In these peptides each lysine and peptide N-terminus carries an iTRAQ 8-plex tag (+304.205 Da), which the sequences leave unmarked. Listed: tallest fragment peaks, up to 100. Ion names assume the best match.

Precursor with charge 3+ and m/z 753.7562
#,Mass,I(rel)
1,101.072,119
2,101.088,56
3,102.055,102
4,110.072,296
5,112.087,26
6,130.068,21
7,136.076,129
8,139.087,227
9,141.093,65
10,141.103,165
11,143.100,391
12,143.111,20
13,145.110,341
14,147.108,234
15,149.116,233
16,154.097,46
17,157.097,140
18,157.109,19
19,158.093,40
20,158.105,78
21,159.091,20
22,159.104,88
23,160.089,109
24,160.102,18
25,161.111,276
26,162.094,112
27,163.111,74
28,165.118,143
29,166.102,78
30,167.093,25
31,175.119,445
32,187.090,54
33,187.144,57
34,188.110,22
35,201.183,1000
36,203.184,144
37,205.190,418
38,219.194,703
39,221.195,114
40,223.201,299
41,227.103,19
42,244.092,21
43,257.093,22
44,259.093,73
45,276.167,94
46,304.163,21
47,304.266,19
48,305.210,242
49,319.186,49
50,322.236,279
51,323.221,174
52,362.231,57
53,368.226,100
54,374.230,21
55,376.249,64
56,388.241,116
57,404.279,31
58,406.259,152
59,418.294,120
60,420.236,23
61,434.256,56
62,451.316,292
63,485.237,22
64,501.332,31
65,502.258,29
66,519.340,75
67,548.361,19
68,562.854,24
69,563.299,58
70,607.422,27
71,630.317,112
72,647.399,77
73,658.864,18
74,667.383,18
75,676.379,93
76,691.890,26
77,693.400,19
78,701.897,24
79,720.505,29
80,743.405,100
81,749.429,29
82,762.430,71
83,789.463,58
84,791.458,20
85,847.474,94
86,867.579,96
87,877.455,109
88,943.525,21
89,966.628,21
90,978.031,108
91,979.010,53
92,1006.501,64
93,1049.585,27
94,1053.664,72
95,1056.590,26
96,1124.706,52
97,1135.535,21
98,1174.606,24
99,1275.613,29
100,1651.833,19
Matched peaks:
y1	175.119
y2	607.422
y3	720.505
y4	867.579
y5	966.628
y6	1053.664
y7	1124.706
y7(2+)	562.854
y9(2+)	691.890
y10(2+)	749.429
b1	406.259
b2	519.340
b3	647.399
b4	762.430
b5	877.455
b6	1006.501
b7	1135.535
y1-18	157.109
y1-17	158.093
b2-18	501.332
b9-18	1275.613
imm(Q)	101.072
imm(E)	102.055
imm(R-17)	112.087
cleaved tag	305.210
Interpretation: TLQDDEEASVFLKR, probable
Molecular formula: C85[13C]14H163N25[15N]2O32; Precursor error: +4.4 ppm; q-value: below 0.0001

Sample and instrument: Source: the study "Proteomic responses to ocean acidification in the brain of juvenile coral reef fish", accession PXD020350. The origin of the sample is Acanthochromis polyacanthus. The study examines how elevated CO2 (short-term, long-term developmental and inter-generational exposure) affects the brain proteome of 5-week-old juvenile spiny damselfish whose parents were either behaviourally sensitive or tolerant to elevated CO2. Pools of three brains per treatment and parental phenotype were labelled with iTRAQ 8-plex, giving two experiments (two family lines) each mixing four CO2 treatments for two parental phenotypes. Protease: trypsin. What were the spectra measured on? Q Exactive HF.